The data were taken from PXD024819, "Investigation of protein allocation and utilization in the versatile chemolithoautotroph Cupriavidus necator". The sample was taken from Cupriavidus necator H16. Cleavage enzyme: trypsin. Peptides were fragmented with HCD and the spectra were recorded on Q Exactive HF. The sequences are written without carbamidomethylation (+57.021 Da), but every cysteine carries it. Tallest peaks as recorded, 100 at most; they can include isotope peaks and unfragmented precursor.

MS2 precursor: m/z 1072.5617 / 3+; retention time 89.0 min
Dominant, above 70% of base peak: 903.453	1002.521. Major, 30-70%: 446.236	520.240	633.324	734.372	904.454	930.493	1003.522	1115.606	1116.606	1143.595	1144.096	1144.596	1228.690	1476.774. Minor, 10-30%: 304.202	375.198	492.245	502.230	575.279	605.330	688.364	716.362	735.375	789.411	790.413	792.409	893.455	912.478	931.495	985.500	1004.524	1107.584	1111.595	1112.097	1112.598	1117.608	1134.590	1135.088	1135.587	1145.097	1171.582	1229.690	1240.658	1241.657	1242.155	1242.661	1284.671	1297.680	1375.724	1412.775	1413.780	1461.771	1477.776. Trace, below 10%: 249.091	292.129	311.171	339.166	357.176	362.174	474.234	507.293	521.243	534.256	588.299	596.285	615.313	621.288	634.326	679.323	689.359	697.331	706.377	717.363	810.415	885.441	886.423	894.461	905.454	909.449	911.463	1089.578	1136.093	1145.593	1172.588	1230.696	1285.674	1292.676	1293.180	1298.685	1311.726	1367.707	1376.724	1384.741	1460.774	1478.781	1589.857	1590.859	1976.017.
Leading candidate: EVAGYITPVPGGVGPMTITM(+15.99)LLVNTLEAAER - 0.99
Elemental formula: C142H235N35O45S2 | Calculated monoisotopic mass: 3214.6618 Da | Precursor error: +0.5 ppm | Matched intensity: 87% | Bond coverage: 19 of 30 | From protein: Bifunctional protein FolD (folD, Q0KBW5) | Position in protein: 250-280 | Taxon: Cupriavidus necator
Peak annotations: TM(+15.99) internal = 249.091, AGY internal = 292.129, VPGG internal = 311.171, b4-H2O = 339.166, b4 = 357.176, ITM(+15.99) internal = 362.174, y3 = 375.198, y4 = 446.236, a5 = 492.245, b5-H2O = 502.230, PVPGGV internal = 507.293, b5 = 520.240, b5+i = 521.243, y5 = 575.279, a6 = 605.330, b6-H2O = 615.313, b6 = 633.324, b6+i = 634.326, y6 = 688.364, a7 = 706.377, b7-H2O = 716.362, b7-H2O+i = 717.363, b7 = 734.372, b7+i = 735.375, y7 = 789.411, y7+i = 790.413, y8-H2O = 885.441, y8-NH3 = 886.423, y8 = 903.453, y8+i = 904.454, y8+2i = 905.454, b9-H2O = 912.478, b9 = 930.493, b9+i = 931.495, y9-NH3 = 985.500, y9 = 1002.521, y9+i = 1003.522, y9+2i = 1004.524, y22-CH4SO²⁺ = 1111.595, y22-CH4SO²⁺+i = 1112.097, y22-CH4SO²⁺+2i = 1112.598, y10 = 1115.606, y10+i = 1116.606, y10+2i = 1117.608, y22-H2O²⁺ = 1134.590, y22-NH3²⁺ = 1135.088, y22-NH3²⁺+i = 1135.587, y22-NH3²⁺+2i = 1136.093, y22²⁺ = 1143.595, y22²⁺+i = 1144.096, y22²⁺+2i = 1144.596, y22²⁺+3i = 1145.097, y11 = 1228.690, y11+i = 1229.690, y11+2i = 1230.696, b13 = 1240.658, y24²⁺ = 1241.657, y24²⁺+i = 1242.155, y24²⁺+2i = 1242.661, b14 = 1297.680, b14+i = 1298.685, y12-CH4SO = 1311.726, y12 = 1375.724, y12+i = 1376.724, y13-CH4SO = 1412.775, y13-CH4SO+i = 1413.780, y13 = 1476.774, y13+i = 1477.776, y13+2i = 1478.781, y14 = 1589.857, y14+i = 1590.859, y18 = 1976.017